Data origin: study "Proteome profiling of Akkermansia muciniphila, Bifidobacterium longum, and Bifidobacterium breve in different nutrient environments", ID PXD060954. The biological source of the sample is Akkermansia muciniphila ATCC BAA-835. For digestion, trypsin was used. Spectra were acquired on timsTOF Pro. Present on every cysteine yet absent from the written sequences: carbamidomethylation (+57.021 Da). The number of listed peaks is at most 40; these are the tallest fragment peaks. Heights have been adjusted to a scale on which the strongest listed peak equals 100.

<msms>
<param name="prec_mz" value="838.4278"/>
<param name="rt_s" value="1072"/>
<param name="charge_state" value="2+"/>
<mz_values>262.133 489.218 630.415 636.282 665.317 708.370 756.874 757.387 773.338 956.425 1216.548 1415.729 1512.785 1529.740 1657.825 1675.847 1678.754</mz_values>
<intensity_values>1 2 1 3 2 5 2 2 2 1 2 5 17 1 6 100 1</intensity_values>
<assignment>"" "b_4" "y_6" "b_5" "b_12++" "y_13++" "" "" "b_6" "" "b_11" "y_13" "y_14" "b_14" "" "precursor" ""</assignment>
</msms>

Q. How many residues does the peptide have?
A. It has 15 residues.

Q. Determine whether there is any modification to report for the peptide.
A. No modifications to list.

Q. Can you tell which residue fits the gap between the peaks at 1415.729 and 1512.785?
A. Between the peaks lies a gap of 97.056, matching proline (P), for which the residue mass is 97.053.

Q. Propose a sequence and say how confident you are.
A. YPPMFHSADVALVTK (99%)